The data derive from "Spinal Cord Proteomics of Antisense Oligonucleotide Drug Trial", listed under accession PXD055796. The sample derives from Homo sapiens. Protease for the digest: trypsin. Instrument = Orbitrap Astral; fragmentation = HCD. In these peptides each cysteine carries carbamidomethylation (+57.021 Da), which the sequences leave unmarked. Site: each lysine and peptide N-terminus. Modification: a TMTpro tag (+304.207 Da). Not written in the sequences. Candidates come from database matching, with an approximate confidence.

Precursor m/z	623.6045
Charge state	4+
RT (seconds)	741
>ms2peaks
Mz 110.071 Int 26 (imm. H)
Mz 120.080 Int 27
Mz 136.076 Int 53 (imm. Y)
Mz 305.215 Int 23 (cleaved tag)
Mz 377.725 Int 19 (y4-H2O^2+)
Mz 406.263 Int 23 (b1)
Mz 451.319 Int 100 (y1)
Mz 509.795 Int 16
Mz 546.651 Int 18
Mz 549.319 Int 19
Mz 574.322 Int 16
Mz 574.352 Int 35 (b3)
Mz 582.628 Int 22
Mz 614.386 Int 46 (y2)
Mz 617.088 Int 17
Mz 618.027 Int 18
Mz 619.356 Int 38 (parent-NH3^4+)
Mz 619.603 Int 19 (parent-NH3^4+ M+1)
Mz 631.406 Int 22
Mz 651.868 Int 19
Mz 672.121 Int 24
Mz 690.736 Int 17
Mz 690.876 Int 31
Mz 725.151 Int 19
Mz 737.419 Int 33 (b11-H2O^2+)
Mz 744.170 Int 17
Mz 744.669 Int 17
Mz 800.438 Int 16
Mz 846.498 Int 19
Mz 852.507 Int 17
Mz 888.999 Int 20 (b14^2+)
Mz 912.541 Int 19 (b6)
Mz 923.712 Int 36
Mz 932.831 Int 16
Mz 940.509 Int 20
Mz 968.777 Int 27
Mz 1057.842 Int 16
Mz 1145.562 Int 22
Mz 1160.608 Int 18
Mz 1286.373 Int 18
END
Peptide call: TPAPLQHLDTLLDGTYK [0.90]
PTMs: only the fixed ones
Formula: C101[13C]14H185N23[15N]4O33
Monoisotopic mass: 2490.3979 Da
Backbone bonds with an ion: 6 of 16
From protein: Protein PTHB1 (BBS9, Q3SYG4)
Species: Homo sapiens